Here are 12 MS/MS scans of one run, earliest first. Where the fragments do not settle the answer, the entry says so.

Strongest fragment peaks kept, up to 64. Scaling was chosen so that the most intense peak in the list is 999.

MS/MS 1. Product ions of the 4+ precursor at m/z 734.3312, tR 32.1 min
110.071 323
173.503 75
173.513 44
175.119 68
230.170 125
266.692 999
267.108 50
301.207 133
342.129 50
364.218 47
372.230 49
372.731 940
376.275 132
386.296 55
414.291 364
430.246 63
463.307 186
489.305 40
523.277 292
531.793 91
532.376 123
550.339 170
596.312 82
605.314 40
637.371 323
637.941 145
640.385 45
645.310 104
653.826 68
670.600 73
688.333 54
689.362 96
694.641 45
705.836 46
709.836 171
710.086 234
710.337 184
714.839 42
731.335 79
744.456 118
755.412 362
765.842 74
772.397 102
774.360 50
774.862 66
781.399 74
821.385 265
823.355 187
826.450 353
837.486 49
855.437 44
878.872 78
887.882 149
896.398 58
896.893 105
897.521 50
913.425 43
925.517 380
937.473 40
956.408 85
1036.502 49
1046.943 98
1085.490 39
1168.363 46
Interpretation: (tmt)-AIPEDAVHEDS(ph)GDEDGEDPDK(tmt)R 0.99
Formula: C112[13C]8H187N30[15N]2O51P; Measured neutral mass: 2933.296 Da; Order not shown by the fragments: P3-E4, E14-D15, G16-E17, P19-D20
Fragment matches: 110.071 = immonium H | 175.119 = y1 | 230.170 = tag ion | 266.692 = y2^2 | 267.108 = int(HE) | 301.207 = b1 | 342.129 = int(PED) | 364.218 = y4-17^2 | 372.731 = y4^2 | 386.296 = a2 | 414.291 = b2 | 430.246 = y5^2 | 523.277 = y7^2 | 531.793 = b8^2 | 532.376 = y2 | 596.312 = b9^2 | 640.385 = b4 | 645.310 = y9^2 | 653.826 = b10^2 | 670.600 = y15^3 | 688.333 = b11-98^2 | 709.836 = parent-98^4 | 710.086 = parent-98^4 isotope | 710.337 = parent-98^4 2nd isotope | 731.335 = y11^2 | 744.456 = y4 | 755.412 = b5 | 765.842 = b12^2 | 774.360 = b13-98^2 | 774.862 = b13-98^2 isotope | 823.355 = b13^2 | 826.450 = b6 | 878.872 = b14-18^2 | 896.398 = b15-98^2 | 896.893 = b15-98^2 isotope | 897.521 = a7 | 925.517 = b7 | 956.408 = y15-98^2 | 1046.943 = b18-98^2

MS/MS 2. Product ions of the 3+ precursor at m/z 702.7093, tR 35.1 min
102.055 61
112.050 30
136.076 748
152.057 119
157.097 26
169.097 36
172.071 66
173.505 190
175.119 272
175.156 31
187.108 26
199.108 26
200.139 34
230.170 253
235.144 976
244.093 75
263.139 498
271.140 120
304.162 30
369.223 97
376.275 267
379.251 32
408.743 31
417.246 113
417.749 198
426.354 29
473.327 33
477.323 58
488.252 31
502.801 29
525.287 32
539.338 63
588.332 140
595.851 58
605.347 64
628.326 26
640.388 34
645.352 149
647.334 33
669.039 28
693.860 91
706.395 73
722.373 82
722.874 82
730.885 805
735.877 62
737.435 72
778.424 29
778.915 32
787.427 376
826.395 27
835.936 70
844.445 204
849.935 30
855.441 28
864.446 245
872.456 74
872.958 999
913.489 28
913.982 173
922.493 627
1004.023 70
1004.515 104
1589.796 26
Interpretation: VYVGNLGNNGNK(tmt)TELER 0.99
Formula: C87[13C]4H149N26[15N]O30; Measured neutral mass: 2105.106 Da; Order not shown by the fragments: G7-N8, G10-N11, T13-E14
Fragment matches: 102.055 = immonium E | 136.076 = immonium Y | 157.097 = int(VG) | 172.071 = int(GN) | 175.119 = y1 | 230.170 = tag ion | 235.144 = a2 | 263.139 = b2 | 271.140 = int(VGN) | 304.162 = y2 | 417.246 = y3 | 502.801 = y6^2 | 588.332 = y8^2 | 645.352 = y9^2 | 647.334 = y5 | 693.860 = y10-17^2 | 722.373 = y11-17^2 | 722.874 = y11-17^2 isotope | 730.885 = y11^2 | 778.424 = y12-18^2 | 778.915 = y12-17^2 | 787.427 = y12^2 | 835.936 = y13-17^2 | 844.445 = y13^2 | 864.446 = y14-17^2 | 872.958 = y14^2 | 913.489 = y15-18^2 | 913.982 = y15-17^2 | 922.493 = y15^2 | 1004.023 = y16^2

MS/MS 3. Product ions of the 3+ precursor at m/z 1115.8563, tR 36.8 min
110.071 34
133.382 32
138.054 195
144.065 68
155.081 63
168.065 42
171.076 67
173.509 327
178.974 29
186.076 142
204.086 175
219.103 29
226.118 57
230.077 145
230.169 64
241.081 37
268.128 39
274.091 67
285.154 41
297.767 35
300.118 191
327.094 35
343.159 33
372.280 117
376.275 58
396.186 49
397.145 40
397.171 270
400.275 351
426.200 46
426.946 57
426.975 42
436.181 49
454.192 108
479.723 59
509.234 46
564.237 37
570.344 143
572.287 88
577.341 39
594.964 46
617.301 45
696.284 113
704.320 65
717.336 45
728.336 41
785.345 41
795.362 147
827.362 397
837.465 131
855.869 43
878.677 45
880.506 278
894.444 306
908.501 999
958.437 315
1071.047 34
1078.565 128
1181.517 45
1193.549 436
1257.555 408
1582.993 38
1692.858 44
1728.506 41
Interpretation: (tmt)-GLP(ox)GP(ox)PGAP(ox)GPQGFQGPP(ox)GEP(ox)GEP(ox)GASGPM(ox)GPR 0.20; alternatively (tmt)-GLP(ox)GPP(ox)GAP(ox)GPQGFQGP(ox)PGEP(ox)GEP(ox)GASGPM(ox)GPR 0.20
Measured neutral mass: 3344.547 Da
Fragment matches, taking the likeliest candidate: 155.081 = int(PG) | 171.076 = int(P(ox)G) | 226.118 = int(PQ) | 230.169 = tag ion | 268.128 = int(GP(ox)P) | 300.118 = int(P(ox)GE) | 372.280 = a2 | 396.186 = int(P(ox)GPQ) | 397.171 = int(PP(ox)GE) | 400.275 = b2 | 479.723 = y10^2 | 509.234 = int(P(ox)GP(ox)PGA) | 564.237 = y12-17^2 | 570.344 = b4 | 717.336 = y7 | 795.362 = y17-64^2 | 827.362 = y17^2 | 837.465 = b7 | 855.869 = y18^2 | 880.506 = a8 | 894.444 = y10-64 | 908.501 = b8 | 958.437 = y10 | 1078.565 = b10 | 1193.549 = y13-64 | 1257.555 = y13 | 1692.858 = b16

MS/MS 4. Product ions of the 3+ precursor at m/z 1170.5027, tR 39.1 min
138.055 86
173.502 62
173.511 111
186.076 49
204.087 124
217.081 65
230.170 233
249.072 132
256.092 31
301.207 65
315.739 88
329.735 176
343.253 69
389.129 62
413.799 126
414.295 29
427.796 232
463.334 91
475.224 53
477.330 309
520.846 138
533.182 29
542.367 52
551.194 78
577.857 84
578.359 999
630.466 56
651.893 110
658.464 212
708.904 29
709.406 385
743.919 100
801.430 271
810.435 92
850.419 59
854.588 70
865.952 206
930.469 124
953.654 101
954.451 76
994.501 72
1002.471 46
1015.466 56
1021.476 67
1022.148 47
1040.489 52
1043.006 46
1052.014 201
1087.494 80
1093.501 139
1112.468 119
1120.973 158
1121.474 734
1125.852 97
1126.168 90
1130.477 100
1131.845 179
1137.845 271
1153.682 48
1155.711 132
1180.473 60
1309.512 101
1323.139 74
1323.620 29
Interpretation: (tmt)-AK(tmt)PVVSDFDS(ph)DEEQDEREQSEGSGTDD 0.95
Formula: C134[13C]8H220N35[15N]2O64P; Measured neutral mass: 3508.486 Da; Order not shown by the fragments: P3-V4, S10-D11, E12-D15, R17-E21, G22-T25
Fragment matches: 217.081 = int(SE) | 230.170 = tag ion | 249.072 = y2 | 301.207 = b1 | 329.735 = b2^2 | 389.129 = y4-18 | 427.796 = b4^2 | 477.330 = b5^2 | 520.846 = b6^2 | 533.182 = y6-18 | 551.194 = y6 | 578.359 = b7^2 | 630.466 = a2 | 651.893 = b8^2 | 658.464 = b2 | 709.406 = b9^2 | 743.919 = b10-98^2 | 801.430 = b11-98^2 | 850.419 = b11^2 | 854.588 = b4 | 865.952 = b12-98^2 | 930.469 = b13-98^2 | 953.654 = b5 | 994.501 = b14-98^2 | 1052.014 = b15-98^2 | 1137.845 = parent-98^3 | 1155.711 = b7 | 1180.473 = y11 | 1309.512 = y12 | 1323.139 = b19-98^2

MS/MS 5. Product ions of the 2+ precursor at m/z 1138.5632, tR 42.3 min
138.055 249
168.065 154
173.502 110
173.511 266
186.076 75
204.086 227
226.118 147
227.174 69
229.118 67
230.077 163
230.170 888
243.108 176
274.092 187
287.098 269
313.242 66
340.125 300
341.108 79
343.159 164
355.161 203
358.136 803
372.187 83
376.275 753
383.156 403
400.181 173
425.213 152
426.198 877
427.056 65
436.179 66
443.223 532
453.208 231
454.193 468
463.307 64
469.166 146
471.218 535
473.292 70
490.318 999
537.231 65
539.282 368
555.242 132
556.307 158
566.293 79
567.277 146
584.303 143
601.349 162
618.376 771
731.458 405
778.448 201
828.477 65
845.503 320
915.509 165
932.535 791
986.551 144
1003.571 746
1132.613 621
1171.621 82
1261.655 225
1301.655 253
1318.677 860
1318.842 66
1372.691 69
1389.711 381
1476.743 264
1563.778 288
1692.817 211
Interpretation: AGNDLIESSAGEEASNLQNK(tmt) 0.99
Formula: C90[13C]4H155N26[15N]O38; Measured neutral mass: 2275.112 Da; Order not shown by the fragments: A1-N3
Fragment matches: 227.174 = int(LI) | 229.118 = int(DL) | 230.077 = int(ND) | 230.170 = tag ion | 243.108 = b3 | 287.098 = int(GND) | 340.125 = b4-18 | 341.108 = b4-17 | 343.159 = int(NDL) | 358.136 = b4 | 376.275 = y1 | 400.181 = int(GNDL) | 443.223 = a5 | 453.208 = b5-18 | 454.193 = b5-17 | 471.218 = b5 | 473.292 = y2-17 | 490.318 = y2 | 556.307 = a6 | 566.293 = b6-18 | 567.277 = b6-17 | 584.303 = b6 | 601.349 = y3-17 | 618.376 = y3 | 731.458 = y4 | 828.477 = y5-17 | 845.503 = y5 | 915.509 = y6-17 | 932.535 = y6 | 986.551 = y7-17 | 1003.571 = y7 | 1132.613 = y8 | 1261.655 = y9 | 1301.655 = y10-17 | 1318.677 = y10 | 1372.691 = y11-17 | 1389.711 = y11 | 1476.743 = y12 | 1563.778 = y13 | 1692.817 = y14

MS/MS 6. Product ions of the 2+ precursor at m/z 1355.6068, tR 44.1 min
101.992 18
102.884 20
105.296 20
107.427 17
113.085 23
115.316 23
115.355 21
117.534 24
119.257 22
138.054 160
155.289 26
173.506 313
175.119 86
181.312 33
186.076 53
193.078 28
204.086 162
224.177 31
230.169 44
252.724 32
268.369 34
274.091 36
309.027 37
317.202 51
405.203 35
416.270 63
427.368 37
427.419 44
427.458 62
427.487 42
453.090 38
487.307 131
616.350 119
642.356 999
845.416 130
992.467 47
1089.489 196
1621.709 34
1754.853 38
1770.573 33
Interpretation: (tmt)-SVAENDEN(deam)GQAENFSMDPQLER 0.85
Formula: C108[13C]4H173N30[15N]O45S; Measured neutral mass: 2709.199 Da; Order not shown by the fragments: N5-D6, E7-N8, G9-D17, P18-E21
Fragment matches: 175.119 = y1 | 230.169 = tag ion | 317.202 = b1 | 416.270 = b2 | 487.307 = b3 | 616.350 = b4 | 642.356 = y5 | 845.416 = b6 | 1089.489 = b8

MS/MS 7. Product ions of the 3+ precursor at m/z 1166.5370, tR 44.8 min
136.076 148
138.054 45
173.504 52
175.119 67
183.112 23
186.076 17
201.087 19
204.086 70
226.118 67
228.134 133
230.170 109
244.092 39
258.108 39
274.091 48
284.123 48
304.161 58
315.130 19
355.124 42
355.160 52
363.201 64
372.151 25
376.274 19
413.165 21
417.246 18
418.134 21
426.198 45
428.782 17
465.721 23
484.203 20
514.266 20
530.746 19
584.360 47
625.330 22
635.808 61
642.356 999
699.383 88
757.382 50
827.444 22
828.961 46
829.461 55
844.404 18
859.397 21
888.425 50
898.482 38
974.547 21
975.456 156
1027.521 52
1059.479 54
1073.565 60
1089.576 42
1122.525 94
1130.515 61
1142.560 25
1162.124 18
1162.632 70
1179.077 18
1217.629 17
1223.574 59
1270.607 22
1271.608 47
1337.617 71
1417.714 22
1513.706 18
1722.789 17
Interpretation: AGVYPEK(tmt)DQAENEDGAQENTFSMDPQLER 0.99
Formula: C144[13C]4H226N39[15N]O56S; Measured neutral mass: 3496.589 Da; Order not shown by the fragments: A1-V3, Y4-K7, A10-E11, N12-D14, G15-E18, P25-Q26
Fragment matches: 136.076 = immonium Y | 175.119 = y1 | 201.087 = int(AE) | 226.118 = int(PQ) | 228.134 = b3 | 230.170 = tag ion | 244.092 = int(DQ) | 258.108 = int(QE) | 304.161 = y2 | 315.130 = int(DQA) | 372.151 = int(QEN) | 417.246 = y3 | 584.360 = int(PEK(tmt)) | 625.330 = y5-17 | 642.356 = y5 | 699.383 = int(PEK(tmt)D) | 757.382 = y6 | 827.444 = int(PEK(tmt)DQ) | 888.425 = y7 | 898.482 = int(PEK(tmt)DQA) | 974.547 = b7 | 975.456 = y8 | 1089.576 = b8 | 1122.525 = y9 | 1217.629 = b9 | 1223.574 = y10 | 1337.617 = y11 | 1417.714 = b11 | 1722.789 = y15

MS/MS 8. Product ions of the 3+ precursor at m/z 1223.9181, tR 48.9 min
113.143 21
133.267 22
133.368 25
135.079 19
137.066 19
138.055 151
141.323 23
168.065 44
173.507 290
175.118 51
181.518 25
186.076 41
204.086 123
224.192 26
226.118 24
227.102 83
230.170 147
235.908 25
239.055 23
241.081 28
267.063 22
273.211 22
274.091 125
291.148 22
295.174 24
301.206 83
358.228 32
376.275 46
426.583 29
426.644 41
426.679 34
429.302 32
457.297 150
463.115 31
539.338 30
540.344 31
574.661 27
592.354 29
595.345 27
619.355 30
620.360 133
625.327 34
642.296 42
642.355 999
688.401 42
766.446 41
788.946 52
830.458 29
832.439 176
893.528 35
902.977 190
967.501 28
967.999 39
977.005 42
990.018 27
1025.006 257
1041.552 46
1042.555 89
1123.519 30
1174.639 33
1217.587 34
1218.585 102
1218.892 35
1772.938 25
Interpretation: (tmt)-AGVYPDK(tmt)SVAENDEN(deam)GQAENFSMDPQLER 0.90
Formula: C150[13C]8H243N39[15N]2O57S; Measured neutral mass: 3668.732 Da; Order not shown by the fragments: P5-D6, S8-V9, A10-D13, G16-E19, N20-D24, P25-E28
Fragment matches: 175.118 = y1 | 226.118 = int(PQ) | 230.170 = tag ion | 273.211 = a1 | 301.206 = b1 | 358.228 = b2 | 429.302 = a3 | 457.297 = b3 | 595.345 = b7^2 | 620.360 = b4 | 625.327 = y5-17 | 642.355 = y5 | 688.401 = b9^2 | 832.439 = b6 | 902.977 = b13^2 | 967.501 = b14^2 | 967.999 = b14^2 isotope | 1025.006 = b15^2 | 1217.587 = b19^2

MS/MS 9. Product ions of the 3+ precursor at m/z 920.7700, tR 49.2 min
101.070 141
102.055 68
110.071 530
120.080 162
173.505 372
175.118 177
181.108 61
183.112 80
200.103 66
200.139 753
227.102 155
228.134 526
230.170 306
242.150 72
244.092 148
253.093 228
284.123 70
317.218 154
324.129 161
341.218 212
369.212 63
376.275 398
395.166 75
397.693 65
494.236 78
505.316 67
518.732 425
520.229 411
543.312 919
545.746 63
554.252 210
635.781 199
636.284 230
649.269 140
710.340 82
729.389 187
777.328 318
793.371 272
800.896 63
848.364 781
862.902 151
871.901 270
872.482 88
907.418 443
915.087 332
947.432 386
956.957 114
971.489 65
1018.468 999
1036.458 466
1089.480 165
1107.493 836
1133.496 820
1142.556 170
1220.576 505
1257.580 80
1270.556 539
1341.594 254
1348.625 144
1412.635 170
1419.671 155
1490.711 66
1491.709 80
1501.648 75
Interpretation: unidentified
Measured neutral mass: 2759.288 Da

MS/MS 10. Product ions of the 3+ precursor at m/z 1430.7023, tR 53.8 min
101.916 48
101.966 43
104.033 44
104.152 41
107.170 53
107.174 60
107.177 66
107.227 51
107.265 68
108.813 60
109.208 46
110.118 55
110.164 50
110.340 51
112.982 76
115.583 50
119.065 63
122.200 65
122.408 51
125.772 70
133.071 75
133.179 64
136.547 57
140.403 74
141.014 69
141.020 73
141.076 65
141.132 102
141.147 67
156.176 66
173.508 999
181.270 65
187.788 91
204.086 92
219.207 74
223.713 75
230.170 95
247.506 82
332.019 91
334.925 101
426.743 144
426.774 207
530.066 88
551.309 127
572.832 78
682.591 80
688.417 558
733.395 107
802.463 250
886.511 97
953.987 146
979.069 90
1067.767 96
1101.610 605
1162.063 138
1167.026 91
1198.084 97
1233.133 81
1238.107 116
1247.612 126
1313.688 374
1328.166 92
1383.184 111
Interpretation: (tmt)-YTLENK(tmt)EEGS(ph)LSDTEADAVSGQLPDPTTNPSAGK(tmt) with an M+1 precursor 0.25; alternatively (tmt)-YTLENK(tmt)EEGSLS(ph)DTEADAVSGQLPDPTTNPSAGK(tmt) with an M+1 precursor 0.25; alternatively (tmt)-YT(ph)LENK(tmt)EEGSLSDTEADAVSGQLPDPTTNPSAGK(tmt) with an M+1 precursor 0.05
Measured neutral mass: 4289.085 Da (M+1 peak)
Fragment matches, taking the likeliest candidate: 230.170 = tag ion | 551.309 = y9^2 | 688.417 = y5 | 733.395 = b8^2 | 802.463 = y6 | 953.987 = b13-98^2 | 1101.610 = y9 | 1162.063 = b17-98^2 | 1313.688 = y11 | 1383.184 = b22-98^2

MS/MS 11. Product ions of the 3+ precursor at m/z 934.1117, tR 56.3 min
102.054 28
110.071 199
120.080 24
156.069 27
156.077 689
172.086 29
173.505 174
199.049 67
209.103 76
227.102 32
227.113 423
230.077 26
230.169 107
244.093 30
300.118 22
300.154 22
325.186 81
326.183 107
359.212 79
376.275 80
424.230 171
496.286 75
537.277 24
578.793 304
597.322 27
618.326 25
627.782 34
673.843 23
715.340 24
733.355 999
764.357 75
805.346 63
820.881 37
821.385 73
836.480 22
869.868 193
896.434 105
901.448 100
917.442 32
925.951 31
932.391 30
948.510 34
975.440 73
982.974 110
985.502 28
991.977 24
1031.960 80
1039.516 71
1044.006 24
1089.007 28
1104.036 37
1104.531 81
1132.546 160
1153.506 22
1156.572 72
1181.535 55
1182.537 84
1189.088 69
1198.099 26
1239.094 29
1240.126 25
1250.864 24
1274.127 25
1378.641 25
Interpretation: (tmt)-EATSDPSRT(ph)PEEEPLNLEGLVAH 0.95
Formula: C113[13C]4H188N30[15N]O46P; Measured neutral mass: 2799.313 Da; Order not shown by the fragments: A2-S4, P6-S7, P10-E12, P14-N16, L17-E18
Fragment matches: 102.054 = immonium E | 110.071 = immonium H | 156.077 = y1 | 209.103 = y2-18 | 227.102 = int(PE) | 227.113 = y2 | 230.169 = tag ion | 300.118 = int(SDP) | 300.154 = int(LEG) | 325.186 = int(PLN) | 326.183 = y3 | 359.212 = b1 | 496.286 = y5 | 537.277 = b8^2 | 578.793 = b9-98^2 | 618.326 = b4 | 627.782 = b9^2 | 715.340 = b5-18 | 733.355 = b5 | 805.346 = b12^2 | 820.881 = b13-98^2 | 869.868 = b13^2 | 901.448 = parent-98^3 | 917.442 = b7 | 925.951 = b15-98^2 | 948.510 = y9-17 | 982.974 = b16-98^2 | 985.502 = y18-98^2 | 1031.960 = b16^2 | 1039.516 = b17-98^2 | 1104.036 = b18-98^2 | 1104.531 = b18-98^2 isotope | 1132.546 = b19-98^2 | 1156.572 = b9-98 | 1181.535 = b19^2 | 1189.088 = b20-98^2

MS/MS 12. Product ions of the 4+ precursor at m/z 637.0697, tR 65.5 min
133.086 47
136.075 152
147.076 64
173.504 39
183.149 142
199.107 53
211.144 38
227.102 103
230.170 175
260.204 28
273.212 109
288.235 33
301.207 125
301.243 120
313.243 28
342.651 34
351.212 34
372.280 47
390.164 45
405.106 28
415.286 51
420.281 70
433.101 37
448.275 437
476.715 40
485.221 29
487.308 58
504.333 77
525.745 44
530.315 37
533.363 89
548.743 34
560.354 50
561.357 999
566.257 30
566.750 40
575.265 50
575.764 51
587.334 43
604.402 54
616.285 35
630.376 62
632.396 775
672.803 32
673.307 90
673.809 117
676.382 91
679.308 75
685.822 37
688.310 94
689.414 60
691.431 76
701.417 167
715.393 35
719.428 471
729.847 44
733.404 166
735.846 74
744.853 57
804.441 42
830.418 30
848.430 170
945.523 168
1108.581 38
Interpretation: no confident match
Measured neutral mass: 2544.250 Da

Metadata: The sample analysed here came from Homo sapiens. Recorded for this sample: material: pituitary tumour tissue; clinical group: non-functioning pituitary tumour; extract: TiO2 phosphopeptide enrichment; tmt channels: non-invasive/non-recurrent (126), invasive (127, 129), recurrent (130); fraction: bRPLC fraction 2. Proteins were cut into peptides with trypsin. Acquisition details: instrument LTQ Orbitrap, fragmentation HCD.